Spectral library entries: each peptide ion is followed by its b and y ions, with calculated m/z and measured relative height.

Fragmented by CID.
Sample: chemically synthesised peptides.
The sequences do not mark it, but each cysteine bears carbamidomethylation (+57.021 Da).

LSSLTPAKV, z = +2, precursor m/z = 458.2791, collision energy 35
- 201.123 | 35 b2
- 246.181 | 12 y2
- 288.155 | 20 b3
- 399.740 | 55 b8++
- 401.239 | 15 b4
- 414.271 | 75 y4
- 502.287 | 18 b5
- 515.319 | 65 y5
- 628.403 | 18 y6
- 670.377 | 10 b7
- 715.435 | 100 y7
- 798.472 | 18 b8
- 802.467 | 18 y8

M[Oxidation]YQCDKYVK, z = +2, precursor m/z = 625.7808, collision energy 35
- 246.181 | 16 y2
- 311.106 | 16 b2
- 406.702 | 5 y6++
- 409.245 | 46 y3
- 421.662 | 3 b6++
- 439.165 | 38 b3
- 470.731 | 8 y7++
- 503.194 | 14 b7++
- 537.340 | 78 y4
- 552.263 | 11 y8++
- 552.728 | 25 b8++
- 599.195 | 35 b4
- 652.366 | 14 y5
- 714.222 | 60 b5
- 812.397 | 49 y6
- 842.317 | 16 b6
- 940.456 | 43 y7
- 1005.380 | 44 b7
- 1103.519 | 13 y8
- 1104.449 | 100 b8

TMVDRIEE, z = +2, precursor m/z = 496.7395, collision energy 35
- 148.060 | 4 y1
- 233.095 | 34 b2
- 277.103 | 7 y2
- 332.164 | 8 b3
- 380.695 | 4 y6++
- 390.187 | 3 y3
- 423.213 | 16 b7++
- 446.216 | 4 y7++
- 447.191 | 12 b4
- 546.288 | 3 y4
- 603.292 | 4 b5
- 661.315 | 23 y5
- 716.376 | 23 b6
- 760.384 | 100 y6
- 845.419 | 26 b7